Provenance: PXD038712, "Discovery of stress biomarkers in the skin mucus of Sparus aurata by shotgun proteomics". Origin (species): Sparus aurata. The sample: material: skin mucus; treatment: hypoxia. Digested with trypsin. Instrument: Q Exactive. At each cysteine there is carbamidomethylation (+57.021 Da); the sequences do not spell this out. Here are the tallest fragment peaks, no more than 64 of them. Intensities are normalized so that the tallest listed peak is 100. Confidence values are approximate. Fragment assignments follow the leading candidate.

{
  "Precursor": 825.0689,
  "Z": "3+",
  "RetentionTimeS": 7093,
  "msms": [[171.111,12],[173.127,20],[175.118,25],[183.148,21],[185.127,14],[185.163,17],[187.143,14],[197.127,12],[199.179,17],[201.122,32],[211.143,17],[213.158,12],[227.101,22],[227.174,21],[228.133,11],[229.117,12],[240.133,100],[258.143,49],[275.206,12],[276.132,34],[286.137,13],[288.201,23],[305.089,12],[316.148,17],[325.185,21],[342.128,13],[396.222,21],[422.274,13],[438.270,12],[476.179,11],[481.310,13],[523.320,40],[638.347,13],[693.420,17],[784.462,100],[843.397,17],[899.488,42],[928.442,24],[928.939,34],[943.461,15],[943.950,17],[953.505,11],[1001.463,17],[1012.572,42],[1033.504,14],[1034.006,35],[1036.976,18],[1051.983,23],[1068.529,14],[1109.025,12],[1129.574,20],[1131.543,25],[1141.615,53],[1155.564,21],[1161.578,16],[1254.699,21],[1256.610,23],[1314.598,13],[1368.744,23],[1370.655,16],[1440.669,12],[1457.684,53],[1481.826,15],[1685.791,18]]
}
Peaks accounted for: 275.206: y2 +KK; 422.274: y3 +F; 523.320: y4 +T; 693.420: y6 +AV; 953.505: y8 +ME; 1068.529: y9 +D; 1155.564: y10 +S; 1256.610: y11 +T; 1370.655: y12 +N; 1457.684: y13 +S; 1685.791: y15 +DI; 843.397: y15^2; 943.461: y17^2 +SI; 1051.983: y19^2 +GC; 258.143: b3 +GSL; 1440.669: y13-17; 240.133: b3-18; 305.089: internal GCS; 316.148: internal SID; 476.179: internal CSID
Proposed peptides:
- GSLLGCSIDISNTSDMEAVTFKK: 99%
Formula: C104H173N27O38S2; Monoisotopic mass: 2472.1876 Da; Error: -1.1 ppm; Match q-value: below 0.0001; Residues the ladder does not order: G1-L3, G5-C6, S7-I8, D9-I10, M16-E17, A18-V19